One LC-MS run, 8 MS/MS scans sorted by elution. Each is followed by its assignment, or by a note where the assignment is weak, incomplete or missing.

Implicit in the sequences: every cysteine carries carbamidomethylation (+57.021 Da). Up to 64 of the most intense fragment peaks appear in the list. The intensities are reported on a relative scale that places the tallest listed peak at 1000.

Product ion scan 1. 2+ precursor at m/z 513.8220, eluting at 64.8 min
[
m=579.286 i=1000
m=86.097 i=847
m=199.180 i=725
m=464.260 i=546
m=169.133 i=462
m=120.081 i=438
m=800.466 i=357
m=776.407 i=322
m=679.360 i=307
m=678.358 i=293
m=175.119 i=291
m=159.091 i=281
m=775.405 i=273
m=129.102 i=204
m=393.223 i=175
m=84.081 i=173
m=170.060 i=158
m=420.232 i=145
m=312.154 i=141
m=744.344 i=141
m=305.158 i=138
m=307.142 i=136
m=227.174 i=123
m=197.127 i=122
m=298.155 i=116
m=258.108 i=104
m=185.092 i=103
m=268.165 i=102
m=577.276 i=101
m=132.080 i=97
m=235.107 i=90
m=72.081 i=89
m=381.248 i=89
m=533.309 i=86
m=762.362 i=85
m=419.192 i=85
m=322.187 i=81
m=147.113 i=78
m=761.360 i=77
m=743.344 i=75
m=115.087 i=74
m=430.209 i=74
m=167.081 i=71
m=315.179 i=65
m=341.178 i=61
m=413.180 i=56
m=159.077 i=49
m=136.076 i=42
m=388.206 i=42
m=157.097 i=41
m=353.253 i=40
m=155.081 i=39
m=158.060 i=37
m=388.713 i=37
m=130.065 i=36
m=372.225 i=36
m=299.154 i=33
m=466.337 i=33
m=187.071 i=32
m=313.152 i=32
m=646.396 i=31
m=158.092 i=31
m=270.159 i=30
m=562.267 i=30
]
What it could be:
1) LIGPLIICK 0.50
2) LIGPLLICK 0.50
The I/L forms fit the peaks equally well.
Ions assigned under the best match: K-NH3 immonium 84.081, L/I immonium 86.097, y1-H2O 129.102, y1 147.113, a2 199.180, b2 227.174, internal IGP 268.165, y2 307.142, a4 353.253, y6++ 372.225, b4 381.248, y3 420.232, y4 533.309, y5 646.396, y7 800.466

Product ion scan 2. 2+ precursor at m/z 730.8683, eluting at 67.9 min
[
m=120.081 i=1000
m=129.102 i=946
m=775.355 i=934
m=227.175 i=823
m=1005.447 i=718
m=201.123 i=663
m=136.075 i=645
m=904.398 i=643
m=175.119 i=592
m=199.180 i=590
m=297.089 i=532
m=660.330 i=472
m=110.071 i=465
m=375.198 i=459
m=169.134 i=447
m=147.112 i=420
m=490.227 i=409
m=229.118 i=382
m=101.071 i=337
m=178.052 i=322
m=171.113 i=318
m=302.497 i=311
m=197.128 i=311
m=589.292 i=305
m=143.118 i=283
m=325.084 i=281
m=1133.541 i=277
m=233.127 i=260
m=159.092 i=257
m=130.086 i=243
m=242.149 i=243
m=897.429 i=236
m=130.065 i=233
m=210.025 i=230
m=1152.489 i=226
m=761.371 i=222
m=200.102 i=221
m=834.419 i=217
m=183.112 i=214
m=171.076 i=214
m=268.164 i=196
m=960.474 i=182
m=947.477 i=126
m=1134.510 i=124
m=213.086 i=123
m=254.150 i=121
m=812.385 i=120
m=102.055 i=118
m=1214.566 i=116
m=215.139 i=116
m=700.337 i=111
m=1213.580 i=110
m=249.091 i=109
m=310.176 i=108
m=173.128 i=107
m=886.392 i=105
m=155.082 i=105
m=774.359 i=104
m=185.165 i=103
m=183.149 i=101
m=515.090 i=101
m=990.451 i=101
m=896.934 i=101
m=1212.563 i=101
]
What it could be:
1) EVVADSVWVDVKD 0.40
Ions assigned: a1 102.055, W immonium 159.092, a2 201.123, b2 229.118, b3-H2O 310.176, b7 700.337, y6 761.371, y8 947.477, y10 1133.541

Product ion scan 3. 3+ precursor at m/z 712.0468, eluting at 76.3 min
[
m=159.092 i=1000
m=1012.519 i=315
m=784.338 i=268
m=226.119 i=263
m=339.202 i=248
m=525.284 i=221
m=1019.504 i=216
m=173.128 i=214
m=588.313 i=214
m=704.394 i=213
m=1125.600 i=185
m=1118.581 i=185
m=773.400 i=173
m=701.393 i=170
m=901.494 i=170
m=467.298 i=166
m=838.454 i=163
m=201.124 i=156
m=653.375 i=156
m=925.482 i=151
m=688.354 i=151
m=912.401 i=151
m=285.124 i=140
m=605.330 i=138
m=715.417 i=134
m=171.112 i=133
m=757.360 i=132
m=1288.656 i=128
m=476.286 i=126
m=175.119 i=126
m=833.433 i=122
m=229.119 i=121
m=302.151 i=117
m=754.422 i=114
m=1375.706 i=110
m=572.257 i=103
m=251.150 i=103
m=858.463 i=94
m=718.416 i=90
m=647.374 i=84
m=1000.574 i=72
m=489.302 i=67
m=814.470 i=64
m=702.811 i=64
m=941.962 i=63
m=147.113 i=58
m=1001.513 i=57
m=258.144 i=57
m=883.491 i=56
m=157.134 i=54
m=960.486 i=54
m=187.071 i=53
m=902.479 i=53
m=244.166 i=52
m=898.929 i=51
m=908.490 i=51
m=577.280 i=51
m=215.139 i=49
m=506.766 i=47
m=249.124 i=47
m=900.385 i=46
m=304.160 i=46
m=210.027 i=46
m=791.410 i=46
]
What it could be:
1) ALKYEVQ(+0.98)GEVFTKPQLWP 0.80
Ions assigned: a2 157.134, W immonium 159.092, y2 302.151, internal PQL 339.202, internal KPQL 467.298, b4 476.286, y4-H2O 525.284, b5 605.330, b6 704.394, b7 833.433, b16-NH3++ 908.490, b9 1019.504, b10 1118.581

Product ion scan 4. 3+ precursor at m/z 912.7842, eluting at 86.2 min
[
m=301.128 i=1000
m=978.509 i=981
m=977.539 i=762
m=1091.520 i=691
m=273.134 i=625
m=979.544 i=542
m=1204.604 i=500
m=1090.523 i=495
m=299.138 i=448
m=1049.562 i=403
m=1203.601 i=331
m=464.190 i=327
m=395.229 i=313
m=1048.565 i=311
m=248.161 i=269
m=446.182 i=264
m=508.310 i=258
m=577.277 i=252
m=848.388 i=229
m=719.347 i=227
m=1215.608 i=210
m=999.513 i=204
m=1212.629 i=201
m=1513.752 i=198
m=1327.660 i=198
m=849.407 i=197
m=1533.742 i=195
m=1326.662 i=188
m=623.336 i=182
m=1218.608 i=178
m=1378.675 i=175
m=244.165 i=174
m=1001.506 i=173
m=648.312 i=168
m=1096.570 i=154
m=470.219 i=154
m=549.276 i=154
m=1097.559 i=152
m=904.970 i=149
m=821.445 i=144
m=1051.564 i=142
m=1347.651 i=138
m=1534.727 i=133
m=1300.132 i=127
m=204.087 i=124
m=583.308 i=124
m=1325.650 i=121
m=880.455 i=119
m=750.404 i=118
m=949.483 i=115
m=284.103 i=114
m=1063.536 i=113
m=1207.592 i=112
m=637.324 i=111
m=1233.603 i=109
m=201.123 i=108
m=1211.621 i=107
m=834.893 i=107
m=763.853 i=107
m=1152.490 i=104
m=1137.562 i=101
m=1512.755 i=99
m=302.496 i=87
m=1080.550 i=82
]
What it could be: none found

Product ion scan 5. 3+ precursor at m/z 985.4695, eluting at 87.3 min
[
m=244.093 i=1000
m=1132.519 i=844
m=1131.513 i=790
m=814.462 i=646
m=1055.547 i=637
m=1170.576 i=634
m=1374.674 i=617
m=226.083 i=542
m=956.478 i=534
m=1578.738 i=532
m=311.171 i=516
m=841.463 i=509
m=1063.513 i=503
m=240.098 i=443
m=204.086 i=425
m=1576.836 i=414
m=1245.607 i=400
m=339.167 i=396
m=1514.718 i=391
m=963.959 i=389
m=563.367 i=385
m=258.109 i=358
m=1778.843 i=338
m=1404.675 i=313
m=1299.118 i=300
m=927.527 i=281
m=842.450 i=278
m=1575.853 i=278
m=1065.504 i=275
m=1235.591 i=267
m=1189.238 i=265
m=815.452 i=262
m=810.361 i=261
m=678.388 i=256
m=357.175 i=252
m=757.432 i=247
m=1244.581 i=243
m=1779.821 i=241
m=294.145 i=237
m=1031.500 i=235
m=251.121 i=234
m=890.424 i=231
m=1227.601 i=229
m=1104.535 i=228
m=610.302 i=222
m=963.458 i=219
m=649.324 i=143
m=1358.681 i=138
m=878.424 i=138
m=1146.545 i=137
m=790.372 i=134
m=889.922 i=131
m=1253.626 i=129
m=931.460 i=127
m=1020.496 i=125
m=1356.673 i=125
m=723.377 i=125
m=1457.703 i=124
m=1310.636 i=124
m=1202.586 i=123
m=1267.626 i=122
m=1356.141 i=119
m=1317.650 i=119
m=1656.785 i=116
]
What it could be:
1) ENIQDN(+0.98)ISLFSLGM(+15.99)GFDVDYDFLKR at M+1 0.70
2) ENIQ(+0.98)DNISLFSLGM(+15.99)GFDVDYDFLKR at M+1 0.20
Ions assigned under the best match: b2-H2O 226.083, b2 244.093, b3-H2O 339.167, b3 357.175, y4 563.367, y5 678.388, b7-H2O 810.361, y6 841.463, y15++ 889.922, y15++ iso1 890.424, y16-CH4SO++ 931.460, y7 956.478, y16++ 963.458, y16++ iso1 963.959, y8 1055.547, y18++ 1063.513, y9 1170.576, b11-H2O 1244.581, y22++ 1299.118, y10 1317.650, y11-H2O 1356.673, y11 1374.674, y12-CH4SO 1457.703, y13-CH4SO 1514.718, y13 1578.738, y15 1778.843

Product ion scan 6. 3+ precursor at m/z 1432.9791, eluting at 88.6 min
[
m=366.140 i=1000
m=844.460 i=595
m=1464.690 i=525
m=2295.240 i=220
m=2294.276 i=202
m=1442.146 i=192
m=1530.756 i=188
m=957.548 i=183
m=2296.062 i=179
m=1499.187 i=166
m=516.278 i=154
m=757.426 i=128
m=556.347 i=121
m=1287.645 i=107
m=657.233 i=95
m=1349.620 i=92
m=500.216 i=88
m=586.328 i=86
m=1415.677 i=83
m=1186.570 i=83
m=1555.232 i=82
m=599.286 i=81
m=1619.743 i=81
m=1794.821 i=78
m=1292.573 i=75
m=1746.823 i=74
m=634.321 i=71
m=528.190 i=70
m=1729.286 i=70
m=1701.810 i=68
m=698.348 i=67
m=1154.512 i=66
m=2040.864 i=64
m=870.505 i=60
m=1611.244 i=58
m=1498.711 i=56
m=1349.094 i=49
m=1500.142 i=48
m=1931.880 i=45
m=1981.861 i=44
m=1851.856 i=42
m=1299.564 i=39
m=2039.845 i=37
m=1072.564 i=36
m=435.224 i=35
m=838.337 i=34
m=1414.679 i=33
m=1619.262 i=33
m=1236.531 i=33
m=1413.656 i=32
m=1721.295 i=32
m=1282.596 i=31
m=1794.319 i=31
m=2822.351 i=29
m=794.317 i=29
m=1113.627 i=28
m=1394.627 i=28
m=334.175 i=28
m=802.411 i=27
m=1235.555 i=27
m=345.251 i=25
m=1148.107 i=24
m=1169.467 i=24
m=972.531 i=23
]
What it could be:
1) AVYTCNEGYQ(+0.98)LLGEINYRECDTDGWTNDIPICEVVK at M+1 0.75
2) AVYTCN(+0.98)EGYQLLGEINYRECDTDGWTNDIPICEVVK at M+1 0.10
Ions assigned under the best match: b3 334.175, y3 345.251, b4 435.224, internal PICE 500.216, internal PICEV 599.286, y5 634.321, internal PICEVV 698.348, b7 838.337, y7 844.460, y8 957.548, y9 1072.564, b10-H2O 1169.467, y20++ 1235.555, y11 1287.645, y21++ 1292.573, y22++ 1349.094, b12 1413.656, y24++ 1442.146, y25++ 1498.711, y13 1530.756, y26++ 1555.232, y27-NH3++ 1611.244, y27++ 1619.743, y29-NH3++ 1721.295, y15 1746.823, y30++ 1794.319, y30++ iso1 1794.821, y33++ 1981.861

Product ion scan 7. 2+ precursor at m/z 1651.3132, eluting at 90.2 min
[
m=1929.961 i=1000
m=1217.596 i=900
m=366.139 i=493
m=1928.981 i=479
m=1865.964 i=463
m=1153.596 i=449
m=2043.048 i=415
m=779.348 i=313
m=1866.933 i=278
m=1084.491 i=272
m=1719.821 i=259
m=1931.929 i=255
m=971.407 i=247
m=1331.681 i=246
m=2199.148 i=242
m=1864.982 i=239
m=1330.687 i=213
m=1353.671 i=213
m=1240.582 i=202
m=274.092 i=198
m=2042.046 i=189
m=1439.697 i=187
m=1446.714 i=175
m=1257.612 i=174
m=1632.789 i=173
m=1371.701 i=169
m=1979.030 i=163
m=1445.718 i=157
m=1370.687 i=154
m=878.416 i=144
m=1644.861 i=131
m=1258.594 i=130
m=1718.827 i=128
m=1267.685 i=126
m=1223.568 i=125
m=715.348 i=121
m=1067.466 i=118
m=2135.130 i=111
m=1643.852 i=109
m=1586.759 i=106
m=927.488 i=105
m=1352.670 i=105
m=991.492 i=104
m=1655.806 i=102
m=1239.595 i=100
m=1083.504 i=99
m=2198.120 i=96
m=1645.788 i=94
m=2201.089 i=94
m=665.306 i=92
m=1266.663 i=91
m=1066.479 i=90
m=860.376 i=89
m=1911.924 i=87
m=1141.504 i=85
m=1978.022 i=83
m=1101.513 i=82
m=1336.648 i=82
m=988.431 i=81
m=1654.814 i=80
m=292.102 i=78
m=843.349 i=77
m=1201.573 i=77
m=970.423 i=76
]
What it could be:
1) QDSLSSQNQLGVLPLSWDIPELVNM(+15.99)GQWK at M+3 0.75
2) QDSLSSQNQLGVLPLSWDIPELVNMGQW(+15.99)K at M+3 0.15
The fragments leave the site open.
Ions assigned under the best match: y5 665.306, y6-CH4SO 715.348, y6 779.348, b8-NH3 843.349, b8 860.376, y7 878.416, b9-H2O 970.423, b9-NH3 971.407, b9 988.431, y8 991.492, b10-H2O 1083.504, b10-NH3 1084.491, b10 1101.513, b11-NH3 1141.504, y10-CH4SO 1153.596, y10 1217.596, b12-H2O 1239.595, b12-NH3 1240.582, b12 1257.612, y11 1330.687, y11 iso1 1331.681, b13-H2O 1352.670, b13-NH3 1353.671, b13 1370.687, b13 iso1 1371.701, y12 1445.718, y12 iso1 1446.714, y14-CH4SO 1654.814, y14-CH4SO iso1 1655.806, y14 1718.827, y14 iso1 1719.821, y16-NH3 1911.924, y16 1928.981, y17 2042.046, y17 iso1 2043.048, y19 2198.120

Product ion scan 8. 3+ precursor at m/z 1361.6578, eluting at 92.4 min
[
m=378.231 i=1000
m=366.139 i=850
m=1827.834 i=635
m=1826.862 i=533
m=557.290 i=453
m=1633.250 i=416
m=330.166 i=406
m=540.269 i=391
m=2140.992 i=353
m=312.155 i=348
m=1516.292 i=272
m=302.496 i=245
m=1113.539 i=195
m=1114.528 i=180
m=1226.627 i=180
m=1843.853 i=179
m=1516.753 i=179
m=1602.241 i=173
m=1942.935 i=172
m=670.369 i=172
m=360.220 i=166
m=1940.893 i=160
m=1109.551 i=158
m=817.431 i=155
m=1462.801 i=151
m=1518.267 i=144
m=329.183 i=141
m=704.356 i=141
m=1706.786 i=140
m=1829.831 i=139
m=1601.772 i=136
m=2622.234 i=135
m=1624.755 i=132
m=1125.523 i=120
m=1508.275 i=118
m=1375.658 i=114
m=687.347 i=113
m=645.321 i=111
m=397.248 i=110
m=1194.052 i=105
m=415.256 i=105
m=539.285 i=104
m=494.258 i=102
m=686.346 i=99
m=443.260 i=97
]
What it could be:
1) IDTINLFPATLFDAYM(+15.99)VAQ(+0.98)NPGEWMLSCQNLNHLK at M+1 0.90
Ions assigned: b3-H2O 312.155, internal TIN 329.183, b3 330.166, y3 397.248, b5-H2O 539.285, b5-NH3 540.269, b5 557.290, internal PATLFD 645.321, b6 670.369, b7 817.431, y9 1113.539, y20++ 1194.052, y10 1226.627, y28-NH3++ 1624.755, y28++ 1633.250, y29++ 1706.786, y15 1826.862, y16 1940.893, y18 2140.992

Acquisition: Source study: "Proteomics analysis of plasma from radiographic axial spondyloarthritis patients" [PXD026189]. Sample source (organism): Homo sapiens. Plasma proteomics of biologic-naive axial spondyloarthritis patients before and during treatment with the TNF inhibitor adalimumab, sampled at baseline, day 3-5, week 2 and week 14. Patients were classified as responders or non-responders by ASAS20 at week 14 to find markers of treatment effect and response. Experimental condition: material: depleted plasma; time: baseline; treatment: none (pre-treatment); clinical group: axial spondyloarthritis, non-responder. Proteins were subjected to digestion with trypsin. For these measurements the instrument was Q Exactive HF.